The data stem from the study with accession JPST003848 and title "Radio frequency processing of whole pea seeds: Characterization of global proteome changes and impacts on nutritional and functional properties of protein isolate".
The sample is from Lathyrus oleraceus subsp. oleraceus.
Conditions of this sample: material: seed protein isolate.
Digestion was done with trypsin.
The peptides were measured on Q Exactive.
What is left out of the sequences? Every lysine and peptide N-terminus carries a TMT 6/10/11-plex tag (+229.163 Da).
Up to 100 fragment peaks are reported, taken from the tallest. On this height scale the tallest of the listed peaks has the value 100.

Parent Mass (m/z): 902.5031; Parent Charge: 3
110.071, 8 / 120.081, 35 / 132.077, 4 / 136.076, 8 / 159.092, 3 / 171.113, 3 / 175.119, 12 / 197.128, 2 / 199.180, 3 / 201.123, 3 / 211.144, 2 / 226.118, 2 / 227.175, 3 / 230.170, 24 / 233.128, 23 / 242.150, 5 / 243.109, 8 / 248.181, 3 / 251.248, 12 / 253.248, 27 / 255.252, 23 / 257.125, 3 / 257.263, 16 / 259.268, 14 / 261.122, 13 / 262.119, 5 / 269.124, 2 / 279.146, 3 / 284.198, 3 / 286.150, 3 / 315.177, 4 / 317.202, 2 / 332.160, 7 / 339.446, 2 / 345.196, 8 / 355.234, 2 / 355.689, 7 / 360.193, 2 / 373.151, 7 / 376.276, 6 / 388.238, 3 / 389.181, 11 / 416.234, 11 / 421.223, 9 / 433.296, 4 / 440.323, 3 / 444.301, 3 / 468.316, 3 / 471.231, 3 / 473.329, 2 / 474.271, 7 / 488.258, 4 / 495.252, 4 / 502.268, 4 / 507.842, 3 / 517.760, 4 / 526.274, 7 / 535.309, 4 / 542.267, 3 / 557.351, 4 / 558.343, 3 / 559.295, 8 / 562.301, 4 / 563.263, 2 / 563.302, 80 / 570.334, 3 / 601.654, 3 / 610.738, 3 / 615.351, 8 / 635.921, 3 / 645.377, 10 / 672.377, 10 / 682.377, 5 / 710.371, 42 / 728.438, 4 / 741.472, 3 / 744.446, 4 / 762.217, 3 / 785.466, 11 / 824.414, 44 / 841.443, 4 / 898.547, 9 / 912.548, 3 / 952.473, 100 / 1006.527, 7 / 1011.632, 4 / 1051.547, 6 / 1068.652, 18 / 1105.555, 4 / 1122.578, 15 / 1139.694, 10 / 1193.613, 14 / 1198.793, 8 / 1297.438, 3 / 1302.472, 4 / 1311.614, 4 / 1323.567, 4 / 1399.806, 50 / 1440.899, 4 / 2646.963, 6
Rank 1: DAFFNQVAALPYAGLLLLANAQR (confidence 99%)
Modified residues: only the fixed ones
Calculated mass: 2704.4904 Da
Cleavages seen: 19 of 22
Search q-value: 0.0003
Source protein: Enhancer of mRNA-decapping protein 4 WD40 repeat region domain-containing protein (KIW84_054657, A0A9D5AIR0)
Location: 502-524
Protein's organism: Pisum sativum
Observed mass: 2704.487 Da
Peak assignments:
mz,ion
120.081,immonium F
136.076,immonium Y
171.113,int. VA
175.119,y1
199.180,int. LL-CO
211.144,int. LP
227.175,int. LL
230.170,cleaved tag
233.128,int. PY-CO
242.150,int. VAA
243.109,int. NQ
257.125,int. ANA
261.122,int. PY
262.119,int. FN
284.198,int. GLL
286.150,y2-NH3
317.202,a1
332.160,int. PYA
345.196,b1
355.234,int. VAAL
388.238,a2
389.181,int. PYAG
416.234,b2
471.231,y4-NH3
488.258,y4
502.268,int. PYAGL
535.309,a3
542.267,y5-NH3
559.295,y5
563.302,b3
615.351,int. PYAGLL
672.377,y6
682.377,a4
710.371,b4
785.466,y7
824.414,b5
898.547,y8
952.473,b6
1011.632,y9
1051.547,b7
1068.652,y10
1105.555,b8-NH3
1122.578,b8
1139.694,y11
1193.613,b9
1399.806,y13